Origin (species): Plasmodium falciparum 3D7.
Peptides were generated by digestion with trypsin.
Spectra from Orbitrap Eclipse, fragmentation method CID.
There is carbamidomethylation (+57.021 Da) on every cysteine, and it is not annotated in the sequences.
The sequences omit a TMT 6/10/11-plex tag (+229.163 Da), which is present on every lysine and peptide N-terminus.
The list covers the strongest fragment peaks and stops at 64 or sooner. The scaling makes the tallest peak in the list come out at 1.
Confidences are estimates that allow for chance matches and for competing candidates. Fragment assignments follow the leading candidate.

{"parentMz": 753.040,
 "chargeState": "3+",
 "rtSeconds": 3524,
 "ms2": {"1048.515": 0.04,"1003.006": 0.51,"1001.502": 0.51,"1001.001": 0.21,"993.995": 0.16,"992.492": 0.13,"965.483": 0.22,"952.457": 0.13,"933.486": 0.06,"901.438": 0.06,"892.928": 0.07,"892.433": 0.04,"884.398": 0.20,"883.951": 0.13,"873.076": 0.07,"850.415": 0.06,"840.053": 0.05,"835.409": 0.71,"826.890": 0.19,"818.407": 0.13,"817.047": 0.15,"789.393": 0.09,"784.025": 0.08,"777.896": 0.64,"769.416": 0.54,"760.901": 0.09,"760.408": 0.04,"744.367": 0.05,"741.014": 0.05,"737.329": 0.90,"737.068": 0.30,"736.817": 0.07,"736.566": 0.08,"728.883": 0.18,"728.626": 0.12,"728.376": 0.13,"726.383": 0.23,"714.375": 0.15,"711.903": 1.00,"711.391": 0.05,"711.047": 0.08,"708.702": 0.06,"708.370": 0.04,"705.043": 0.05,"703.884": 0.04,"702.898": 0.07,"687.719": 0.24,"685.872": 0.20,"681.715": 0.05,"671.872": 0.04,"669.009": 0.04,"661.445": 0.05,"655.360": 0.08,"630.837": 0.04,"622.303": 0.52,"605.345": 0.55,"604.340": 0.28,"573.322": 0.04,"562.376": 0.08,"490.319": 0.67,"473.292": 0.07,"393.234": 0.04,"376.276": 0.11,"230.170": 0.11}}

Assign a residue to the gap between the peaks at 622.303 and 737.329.
Peak-to-peak difference 115.026; matches aspartate (D), residue mass 115.027.

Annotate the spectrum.
cleaved tag at 230.17, y1 at 376.28, b1 at 393.23, y2-NH3 at 473.29, y2 at 490.32, b6(2+) at 604.34, y3 at 605.35, b3 at 622.30, y7-H3PO4(2+) at 655.36, b7(2+) at 685.87, y8-H3PO4(2+) at 711.90, b4 at 737.33, y9-H3PO4(2+) at 769.42, b9-H3PO4(2+) at 777.90, y5-H3PO4 at 789.39, y9(2+) at 818.41, b9(2+) at 826.89, b10-H3PO4(2+) at 835.41, b5 at 850.42, y11-H3PO4(2+) at 883.95, b10(2+) at 884.40, b11-H3PO4(2+) at 892.43, b11-H3PO4(2+) M+1 at 892.93, y6-H3PO4 at 952.46

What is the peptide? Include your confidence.
YNDDIKYS(ph)DDNK 0.99

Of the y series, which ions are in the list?
y1, y2, y3 and y9.

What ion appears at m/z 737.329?
What appears at m/z 737.329 is b4, namely the first 4 residues (YNDD), charge 1+.